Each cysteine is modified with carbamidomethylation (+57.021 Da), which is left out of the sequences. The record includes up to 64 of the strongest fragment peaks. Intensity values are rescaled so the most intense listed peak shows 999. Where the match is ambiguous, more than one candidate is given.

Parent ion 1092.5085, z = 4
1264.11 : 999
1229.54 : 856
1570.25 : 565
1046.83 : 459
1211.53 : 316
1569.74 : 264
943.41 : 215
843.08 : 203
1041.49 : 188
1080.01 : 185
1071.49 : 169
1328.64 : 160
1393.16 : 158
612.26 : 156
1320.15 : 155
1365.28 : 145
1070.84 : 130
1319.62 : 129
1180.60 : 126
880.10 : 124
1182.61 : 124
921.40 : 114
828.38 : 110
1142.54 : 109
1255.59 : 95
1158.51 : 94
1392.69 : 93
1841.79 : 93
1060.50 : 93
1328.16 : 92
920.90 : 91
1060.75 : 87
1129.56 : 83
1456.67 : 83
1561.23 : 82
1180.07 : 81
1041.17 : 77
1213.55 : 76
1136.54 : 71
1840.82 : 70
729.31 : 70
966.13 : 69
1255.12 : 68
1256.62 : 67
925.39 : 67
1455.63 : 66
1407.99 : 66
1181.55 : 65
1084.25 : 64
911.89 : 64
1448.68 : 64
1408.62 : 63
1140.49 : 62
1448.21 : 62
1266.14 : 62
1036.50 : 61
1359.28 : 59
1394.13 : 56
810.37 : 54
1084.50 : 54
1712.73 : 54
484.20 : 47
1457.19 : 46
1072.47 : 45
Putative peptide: EQRGEEVDQSAPEQEQPATVSHEEEQASTIRTSEGLEQK
Confidence: highly likely, 90%
Modified residues: none
Elemental formula: C177H284N54O75
Matched intensity: 69%
Bonds covered: 13 of 38
From protein: Band 4.1-like protein 3 (Epb41l3, Q9WV92)
What each peak is:
y23++ 1264.11
b11+ 1229.54
y28++ iso1 1570.25
y28+++ 1046.83
b11-H2O+ 1211.53
y28++ 1569.74
b8+ 943.41
y23+++ 843.08
y19++ 1080.01
int PEQEQ 612.26
y24-NH3++ 1319.62
b16++ iso1 921.40
b7+ 828.38
y23-NH3++ 1255.59
b10+ 1158.51
y25++ 1392.69
y24++ 1328.16
b16++ 920.90
y20++ 1129.56
y26++ 1456.67
y28-NH3++ 1561.23
y21++ 1180.07
y33+++ 1213.55
b16+ 1840.82
b6+ 729.31
y23-H2O++ 1255.12
b8-H2O+ 925.39
b13+ 1455.63
b16-H2O++ 911.89
b10-H2O+ 1140.49
y26-NH3++ 1448.21
y18++ 1036.50
b7-H2O+ 810.37
b15+ 1712.73
int PEQE 484.20

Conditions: The sample was taken from Mus musculus. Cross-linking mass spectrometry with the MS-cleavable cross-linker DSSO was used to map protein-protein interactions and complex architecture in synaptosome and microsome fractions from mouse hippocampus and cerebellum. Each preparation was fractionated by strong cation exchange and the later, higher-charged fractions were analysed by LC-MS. Sample details: run type: fraction series; strain: C57BL/6; material: hippocampus; extract: synaptosome fraction; treatment: DSSO cross-linking; fraction: SCX fraction 19. Proteins were proteolysed with trypsin. The spectra come from LTQ Orbitrap Elite, and fragmentation was by CID.